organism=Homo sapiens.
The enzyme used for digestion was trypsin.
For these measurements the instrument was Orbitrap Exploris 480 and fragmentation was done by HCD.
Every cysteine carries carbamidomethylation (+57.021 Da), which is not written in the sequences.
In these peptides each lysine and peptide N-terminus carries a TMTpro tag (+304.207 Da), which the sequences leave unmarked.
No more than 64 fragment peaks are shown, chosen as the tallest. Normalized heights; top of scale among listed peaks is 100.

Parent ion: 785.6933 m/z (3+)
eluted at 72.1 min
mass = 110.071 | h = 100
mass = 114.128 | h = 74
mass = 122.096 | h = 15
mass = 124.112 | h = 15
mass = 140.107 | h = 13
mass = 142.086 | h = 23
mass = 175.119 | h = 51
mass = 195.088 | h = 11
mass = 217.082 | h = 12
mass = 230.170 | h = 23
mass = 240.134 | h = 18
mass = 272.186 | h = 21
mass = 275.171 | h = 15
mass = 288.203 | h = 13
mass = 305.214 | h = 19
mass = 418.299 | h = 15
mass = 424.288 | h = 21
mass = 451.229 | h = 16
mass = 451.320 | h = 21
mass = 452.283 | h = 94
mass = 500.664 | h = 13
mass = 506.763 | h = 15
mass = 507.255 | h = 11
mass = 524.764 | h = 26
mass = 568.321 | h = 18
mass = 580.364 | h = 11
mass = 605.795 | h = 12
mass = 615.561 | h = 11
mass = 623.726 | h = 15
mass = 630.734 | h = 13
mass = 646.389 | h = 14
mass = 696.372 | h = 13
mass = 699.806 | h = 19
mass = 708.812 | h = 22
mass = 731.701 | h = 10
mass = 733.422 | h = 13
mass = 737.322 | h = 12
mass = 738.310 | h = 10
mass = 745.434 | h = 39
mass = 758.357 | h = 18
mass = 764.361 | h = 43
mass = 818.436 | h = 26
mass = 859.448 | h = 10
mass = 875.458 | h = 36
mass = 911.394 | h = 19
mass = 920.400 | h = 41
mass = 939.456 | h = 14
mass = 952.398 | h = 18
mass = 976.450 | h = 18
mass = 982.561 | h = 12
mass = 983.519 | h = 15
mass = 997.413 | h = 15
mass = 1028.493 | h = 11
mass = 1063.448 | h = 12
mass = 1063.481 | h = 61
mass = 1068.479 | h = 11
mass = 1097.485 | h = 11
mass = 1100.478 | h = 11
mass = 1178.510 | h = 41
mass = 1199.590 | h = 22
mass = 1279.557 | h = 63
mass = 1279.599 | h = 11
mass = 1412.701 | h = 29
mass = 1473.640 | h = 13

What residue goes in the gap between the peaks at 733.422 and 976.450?
The observed gap, 243.028, agrees with the residue mass of tyrosine (Y) with phosphorylation, 243.030.

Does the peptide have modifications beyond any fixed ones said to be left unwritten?
Modified: yes (oxidation on M3 and phosphorylation on Y11).

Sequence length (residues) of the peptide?
18 residues long.

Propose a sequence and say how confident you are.
FPM(ox)ADGHTDSY(ph)STSAVLR
How sure: secure

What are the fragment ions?
110.071  H immonium
175.119  y1
195.088  GH internal
217.082  TD internal
288.203  y2
305.214  cleaved tag
424.288  a1
452.283  b1
646.389  y6
696.372  b3
699.806  y12-H2O²⁺
708.812  y12²⁺
733.422  y7
737.322  y13²⁺
764.361  precursor-CH4SO³⁺
818.436  b5-CH4SO
875.458  b6-CH4SO
920.400  y17-CH4SO²⁺
939.456  b6
952.398  y17²⁺
976.450  y8
1063.481  y9
1178.510  y10
1279.557  y11
1473.640  y13

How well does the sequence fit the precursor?
Theoretical m/z = 785.6931, thus error = +0.3 ppm.

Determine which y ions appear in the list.
y1, y2, y6, y7, y8, y9, y10, y11, y12, y13 and y17.

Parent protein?
Liprin-alpha-1 (PPFIA1, Q13136), residues 536 to 553.

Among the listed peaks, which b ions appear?
b1, b3 and b6.